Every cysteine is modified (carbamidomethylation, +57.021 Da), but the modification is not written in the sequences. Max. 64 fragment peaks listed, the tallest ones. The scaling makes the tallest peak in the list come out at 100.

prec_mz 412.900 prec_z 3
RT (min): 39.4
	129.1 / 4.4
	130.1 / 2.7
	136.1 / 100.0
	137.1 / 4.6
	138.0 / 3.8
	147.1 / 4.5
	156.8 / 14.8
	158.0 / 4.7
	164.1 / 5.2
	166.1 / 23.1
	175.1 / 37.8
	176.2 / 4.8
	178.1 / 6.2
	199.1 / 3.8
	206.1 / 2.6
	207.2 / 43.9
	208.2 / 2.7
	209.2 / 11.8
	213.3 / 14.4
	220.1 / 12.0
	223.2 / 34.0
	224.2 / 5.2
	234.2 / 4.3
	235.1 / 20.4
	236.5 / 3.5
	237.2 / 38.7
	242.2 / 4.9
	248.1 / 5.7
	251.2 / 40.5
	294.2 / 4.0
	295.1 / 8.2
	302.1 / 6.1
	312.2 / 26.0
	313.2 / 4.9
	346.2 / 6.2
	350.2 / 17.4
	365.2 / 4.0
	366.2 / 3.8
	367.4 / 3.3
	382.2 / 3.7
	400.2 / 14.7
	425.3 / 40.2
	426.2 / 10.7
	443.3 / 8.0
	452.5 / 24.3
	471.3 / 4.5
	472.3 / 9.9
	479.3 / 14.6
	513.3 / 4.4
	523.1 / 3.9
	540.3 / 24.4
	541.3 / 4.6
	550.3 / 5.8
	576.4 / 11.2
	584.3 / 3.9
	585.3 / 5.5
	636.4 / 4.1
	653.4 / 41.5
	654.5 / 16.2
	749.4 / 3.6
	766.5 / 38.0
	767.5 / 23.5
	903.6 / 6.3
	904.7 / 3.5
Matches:
* AYVHLIDLHR (prob. 99%)
Modified residues: none
Explained intensity: 59%
Bond coverage: 8 of 9
Assigned peaks: Imm-Y (136.1), a2 (207.2), y5 (653.4), y3 (425.3), y6 (766.5), y1 (175.1), y2 (312.2), y4 (540.3), y7++ (452.5), y6 iso1 (767.5), b2 (235.1), y5 iso1 (654.5), y2++ (156.8), y3++ (213.3), y3 iso1 (426.2), y2-NH3 (295.1), y7-H2O++ or a4 (443.3), y7 (903.6), y4 iso1 (541.3), b4 (471.3), y5-NH3 (636.4), y2-H2O (294.2), b5 (584.3), y7 iso1 (904.7)

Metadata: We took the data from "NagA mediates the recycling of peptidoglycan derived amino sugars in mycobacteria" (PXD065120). Sample: Mycolicibacterium smegmatis. Conditions of this sample: material: whole cells; medium: Middlebrook 7H9; time: mid-exponential phase (OD600 0.8); genotype: nagA deletion mutant. Protein cleavage by trypsin. Instrument for these spectra: Orbitrap Fusion. Fragment tolerance: 0.5 m/z.